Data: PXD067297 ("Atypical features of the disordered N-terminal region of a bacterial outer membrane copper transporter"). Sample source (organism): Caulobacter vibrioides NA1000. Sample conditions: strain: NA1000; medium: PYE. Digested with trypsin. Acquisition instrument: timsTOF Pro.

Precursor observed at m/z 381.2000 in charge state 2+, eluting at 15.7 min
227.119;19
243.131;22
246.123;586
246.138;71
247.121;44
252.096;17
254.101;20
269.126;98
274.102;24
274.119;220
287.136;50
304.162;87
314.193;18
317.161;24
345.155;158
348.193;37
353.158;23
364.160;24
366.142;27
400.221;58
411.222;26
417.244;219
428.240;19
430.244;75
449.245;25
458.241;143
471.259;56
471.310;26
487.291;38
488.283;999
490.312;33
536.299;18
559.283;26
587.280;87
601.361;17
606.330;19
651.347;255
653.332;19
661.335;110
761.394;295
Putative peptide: MAAALER (0.80) or another sequence or form (0.20)
Assigned peaks:
| m/z | ion |
|---|---|
| 243.131 | int. LE |
| 246.123 | a3 |
| 274.119 | b3 |
| 287.136 | y2-NH3 |
| 304.162 | y2 |
| 317.161 | a4 |
| 345.155 | b4 |
| 400.221 | y3-NH3 |
| 417.244 | y3 |
| 430.244 | a5 |
| 458.241 | b5 |
| 471.259 | y4-NH3 |
| 488.283 | y4 |
| 559.283 | a6 |
| 587.280 | b6 |
| 761.394 | prec |